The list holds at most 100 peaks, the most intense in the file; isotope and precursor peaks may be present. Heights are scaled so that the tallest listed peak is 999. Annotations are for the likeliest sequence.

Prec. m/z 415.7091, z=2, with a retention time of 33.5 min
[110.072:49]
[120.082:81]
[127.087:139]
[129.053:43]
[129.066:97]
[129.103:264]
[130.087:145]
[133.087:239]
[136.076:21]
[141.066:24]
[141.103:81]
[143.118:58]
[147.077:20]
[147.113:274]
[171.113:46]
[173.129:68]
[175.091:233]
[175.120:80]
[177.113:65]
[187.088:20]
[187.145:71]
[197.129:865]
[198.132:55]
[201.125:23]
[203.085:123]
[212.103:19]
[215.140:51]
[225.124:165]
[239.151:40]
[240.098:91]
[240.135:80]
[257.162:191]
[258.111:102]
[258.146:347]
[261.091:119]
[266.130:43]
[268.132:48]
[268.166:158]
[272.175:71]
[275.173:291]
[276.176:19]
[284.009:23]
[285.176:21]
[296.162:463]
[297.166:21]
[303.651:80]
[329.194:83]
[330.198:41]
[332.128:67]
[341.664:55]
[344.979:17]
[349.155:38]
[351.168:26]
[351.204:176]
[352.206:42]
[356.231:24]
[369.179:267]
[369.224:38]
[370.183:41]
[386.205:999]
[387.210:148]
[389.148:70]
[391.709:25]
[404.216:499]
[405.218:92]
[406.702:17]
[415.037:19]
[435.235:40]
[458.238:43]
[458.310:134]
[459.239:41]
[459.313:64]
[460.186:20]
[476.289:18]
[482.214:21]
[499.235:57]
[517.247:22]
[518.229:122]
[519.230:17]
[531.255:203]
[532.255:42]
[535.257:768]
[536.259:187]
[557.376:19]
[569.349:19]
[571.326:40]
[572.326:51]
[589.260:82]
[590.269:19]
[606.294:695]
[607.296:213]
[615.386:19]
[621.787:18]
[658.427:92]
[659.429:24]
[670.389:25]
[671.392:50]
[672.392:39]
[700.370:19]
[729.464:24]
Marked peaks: 147.11 is y1, 275.17 is y2, 404.22 is y3, 535.26 is y4, 268.13 is y4++, 606.29 is y5, 303.65 is y5++, 225.12 is b2, 296.16 is b3, 129.10 is y1-H2O, 130.09 is y1-NH3, 257.16 is y2-H2O, 258.15 is y2-NH3, 386.21 is y3-H2O, 517.25 is y4-H2O, 518.23 is y4-NH3, 197.13 is a2, 268.17 is a3, 406.70 is precursor-H2O++, 175.09 is int. AM-CO, 203.09 is int. AM, 240.10 is int. EQ-H2O, 258.11 is int. EQ, 261.09 is int. ME, 332.13 is int. AME, 389.15 is int. MEQ, 460.19 is int. AMEQ, 198.13 is a2 isotope, 276.18 is y2 isotope, 297.17 is b3 isotope, 387.21 is y3-H2O isotope, 405.22 is y3 isotope, 519.23 is y4-NH3 isotope, 536.26 is y4 isotope, 607.30 is y5 isotope
Peptide candidates:
* [-17.0265]-QLAMEQK: 98%
Monoisotopic mass: 829.4004 Da
Error: +3.9 ppm
Matched intensity: 69%
Cleavages seen: 5 of 6
Protein's organism: Homo sapiens

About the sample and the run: The material is from Homo sapiens. Digest: trypsin. The experiment used HCD for fragmentation.